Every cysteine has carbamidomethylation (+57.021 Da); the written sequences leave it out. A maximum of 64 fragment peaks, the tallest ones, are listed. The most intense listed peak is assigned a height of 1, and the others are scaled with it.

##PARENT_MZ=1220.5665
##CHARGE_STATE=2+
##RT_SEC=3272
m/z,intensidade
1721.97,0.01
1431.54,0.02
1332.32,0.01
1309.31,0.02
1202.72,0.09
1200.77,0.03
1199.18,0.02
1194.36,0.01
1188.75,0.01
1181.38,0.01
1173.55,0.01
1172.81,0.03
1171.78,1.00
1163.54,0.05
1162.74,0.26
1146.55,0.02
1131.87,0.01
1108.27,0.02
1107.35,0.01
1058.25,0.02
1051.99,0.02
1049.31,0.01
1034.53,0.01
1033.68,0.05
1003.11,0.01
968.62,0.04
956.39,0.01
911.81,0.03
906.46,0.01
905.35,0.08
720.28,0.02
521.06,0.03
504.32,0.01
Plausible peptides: {"[Gln->pyro-Glu]-QVQS[Phospho]LTCEVDALKGTNESLER": "moderate, 70%", "[Gln->pyro-Glu]-QVQSLT[Phospho]CEVDALKGTNESLER": "very low, 20%"}
Localization is not certain.
Identified fragments (first sequence): y4 = 504.32; b5-H3PO4 = 521.06; y8 = 905.35; y8 13C = 906.46; y16++ = 911.81; y9 = 1033.68; y9 13C = 1034.53; b9 = 1108.27; precursor-H3PO4++ = 1171.78; y11-NH3 = 1200.77

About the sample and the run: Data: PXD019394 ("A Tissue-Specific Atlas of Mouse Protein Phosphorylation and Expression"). In terms of species, the sample is from Mus musculus. Experimental condition: run type: fraction series; material: testis; extract: phosphopeptides, SCX-IMAC enrichment; fraction: 7. The digesting enzyme was trypsin. Fragmentation by CID; spectra measured on LTQ Orbitrap. Fragments were measured at unit resolution, so match them within 0.5 m/z.